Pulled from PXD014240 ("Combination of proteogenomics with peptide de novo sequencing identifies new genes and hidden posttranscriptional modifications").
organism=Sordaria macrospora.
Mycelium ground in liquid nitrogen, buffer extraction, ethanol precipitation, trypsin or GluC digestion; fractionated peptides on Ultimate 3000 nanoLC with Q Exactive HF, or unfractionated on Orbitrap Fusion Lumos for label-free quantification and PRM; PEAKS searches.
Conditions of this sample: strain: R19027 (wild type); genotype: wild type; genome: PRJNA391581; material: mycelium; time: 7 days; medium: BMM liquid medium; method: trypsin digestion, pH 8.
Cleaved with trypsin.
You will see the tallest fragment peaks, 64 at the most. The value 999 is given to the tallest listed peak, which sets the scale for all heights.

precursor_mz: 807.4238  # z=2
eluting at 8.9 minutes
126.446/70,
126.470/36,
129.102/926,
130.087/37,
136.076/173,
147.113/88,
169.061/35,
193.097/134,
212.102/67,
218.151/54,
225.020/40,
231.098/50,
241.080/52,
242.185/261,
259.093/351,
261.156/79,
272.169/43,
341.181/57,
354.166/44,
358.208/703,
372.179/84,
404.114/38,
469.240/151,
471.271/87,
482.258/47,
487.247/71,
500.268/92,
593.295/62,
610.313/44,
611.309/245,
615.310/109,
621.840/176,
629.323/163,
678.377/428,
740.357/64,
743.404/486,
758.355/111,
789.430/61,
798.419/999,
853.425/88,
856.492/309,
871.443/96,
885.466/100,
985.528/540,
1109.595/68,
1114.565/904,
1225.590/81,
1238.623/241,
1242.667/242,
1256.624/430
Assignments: 798.419 -> prec-H2O++; 129.102 -> y1-H2O; 1114.565 -> y9; 358.208 -> y3; 985.528 -> y8; 743.404 -> y6; 1256.624 -> b10; 678.377 -> y11++; 259.093 -> b2; 856.492 -> y7; 242.185 -> int LK; 611.309 -> b5-H2O; 1242.667 -> y10; 1238.623 -> b10-H2O; 621.840 -> y10++; 629.323 -> b5; 469.240 -> y4-H2O; 758.355 -> b6; 615.310 -> y5; 871.443 -> b7; 500.268 -> b4; 853.425 -> b7-H2O; 147.113 -> y1; 372.179 -> b3; 261.156 -> y2; 487.247 -> y4; 1109.595 -> b9-H2O; 212.102 -> int PN; 740.357 -> b6-H2O; 341.181 -> y3-NH3; 241.080 -> b2-H2O; 231.098 -> a2; 482.258 -> b4-H2O; 354.166 -> b3-H2O; 130.087 -> y1-NH3
Peptide: EELKEEIKQEPNK
Est. probability: 0.99
Mods: none
Theoretical neutral mass: 1612.8308 Da
Protein: Uncharacterized protein (SMACR_03335, A0A8S8ZEV2)
Location: 15-27
Organism: Sordaria macrospora
Measured neutral mass: 1612.833 Da